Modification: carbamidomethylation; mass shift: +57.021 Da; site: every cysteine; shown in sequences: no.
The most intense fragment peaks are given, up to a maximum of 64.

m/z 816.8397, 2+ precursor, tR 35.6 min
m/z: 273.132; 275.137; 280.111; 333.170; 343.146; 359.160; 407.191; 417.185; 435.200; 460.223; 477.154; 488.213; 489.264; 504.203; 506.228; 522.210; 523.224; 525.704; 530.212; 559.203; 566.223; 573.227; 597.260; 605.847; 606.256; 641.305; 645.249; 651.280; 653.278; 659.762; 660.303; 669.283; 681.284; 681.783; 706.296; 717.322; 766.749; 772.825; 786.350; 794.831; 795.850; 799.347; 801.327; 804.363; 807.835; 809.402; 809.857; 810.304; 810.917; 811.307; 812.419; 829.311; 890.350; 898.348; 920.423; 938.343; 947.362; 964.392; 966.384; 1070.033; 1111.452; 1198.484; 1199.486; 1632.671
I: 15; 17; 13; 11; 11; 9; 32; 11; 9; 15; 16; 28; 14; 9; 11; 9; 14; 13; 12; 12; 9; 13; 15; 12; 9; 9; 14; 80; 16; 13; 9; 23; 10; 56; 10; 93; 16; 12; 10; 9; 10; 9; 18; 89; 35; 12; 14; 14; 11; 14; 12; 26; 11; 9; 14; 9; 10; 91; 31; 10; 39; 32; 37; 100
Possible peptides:
- DGVYSFCSGGDQNAR [very high]
Elemental formula: C66H97N21O26S | Precursor mass error: +0.9 ppm | Explained intensity: 56% | Protein match: 1,4-dihydroxy-2-naphthoyl-CoA synthase (menB, A0A1M5V0Q3) | Protein's organism: Flavobacterium johnsoniae | Measured neutral mass: 1631.665 Da
Peak labels:
- y7^2+, 359.160
- GVYS internal, 407.191
- b5-18, 504.203
- b5, 522.210
- b6-18, 651.280
- y6, 660.303
- b6, 669.283
- y12^2+, 681.284
- y7, 717.322
- y8-18, 786.350
- y8, 804.363
- parent-18^2+, 807.835
- b7-18, 811.307
- b7, 829.311
- b8-18, 898.348
- y9-17, 947.362
- y9, 964.392
- y10, 1111.452
- y11, 1198.484
- y11 M+1, 1199.486
- parent, 1632.671

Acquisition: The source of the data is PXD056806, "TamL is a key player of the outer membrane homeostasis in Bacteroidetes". The specimen is from Flavobacterium johnsoniae. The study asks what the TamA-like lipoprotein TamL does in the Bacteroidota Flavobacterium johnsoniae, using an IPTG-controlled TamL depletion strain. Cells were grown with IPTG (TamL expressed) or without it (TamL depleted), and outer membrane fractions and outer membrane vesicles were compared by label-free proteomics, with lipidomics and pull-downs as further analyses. Conditions of this sample: medium: CYE medium. Protease: trypsin. MS instrument: timsTOF Pro.